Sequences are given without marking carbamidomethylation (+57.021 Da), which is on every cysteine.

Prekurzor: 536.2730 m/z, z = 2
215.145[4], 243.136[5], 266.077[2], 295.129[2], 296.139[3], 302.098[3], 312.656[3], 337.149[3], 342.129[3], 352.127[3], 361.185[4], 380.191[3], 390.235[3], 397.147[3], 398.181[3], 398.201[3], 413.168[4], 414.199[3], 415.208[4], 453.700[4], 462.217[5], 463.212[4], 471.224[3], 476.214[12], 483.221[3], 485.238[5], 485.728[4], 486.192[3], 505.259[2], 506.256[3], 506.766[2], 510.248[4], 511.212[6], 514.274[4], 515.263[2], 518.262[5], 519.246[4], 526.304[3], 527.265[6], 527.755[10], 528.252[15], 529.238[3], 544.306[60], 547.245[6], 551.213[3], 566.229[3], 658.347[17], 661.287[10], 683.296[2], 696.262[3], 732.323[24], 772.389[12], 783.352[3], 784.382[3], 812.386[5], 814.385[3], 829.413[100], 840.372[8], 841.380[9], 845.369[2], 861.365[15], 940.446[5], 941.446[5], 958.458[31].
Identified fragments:
- y4, 390.235
- y6, 544.306
- y7, 658.347
- y8, 772.389
- y9, 829.413
- y9^2+, 415.208
- y10, 958.458
- b2, 243.136
- b4, 414.199
- y6-H2O, 526.304
- y9-NH3, 812.386
- y10-H2O, 940.446
- y10-NH3, 941.446
- y10-NH3^2+, 471.224
- b5-NH3, 511.212
- p-H2O^2+, 527.265
- p-NH3^2+, 527.755
- int PGGSV, 398.201
Proposed peptide: LEGNNPGGSVK
Match confidence: 0.99
PTMs: none
Chemical formula: C44H74N14O17
Calculated mass: 1070.5356 Da
Matched intensity: 56%
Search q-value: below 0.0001
Measured neutral mass: 1070.531 Da
Residues whose order the peaks leave open: P6-G7, G8-K11

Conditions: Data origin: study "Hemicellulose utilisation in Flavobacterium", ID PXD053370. Organism: Flavobacterium sp. F52. The sample: strain: DSM2064 (UW101); material: whole cells; medium: minimal A medium with xyloglucan. The digestion used trypsin. Run on Orbitrap Fusion.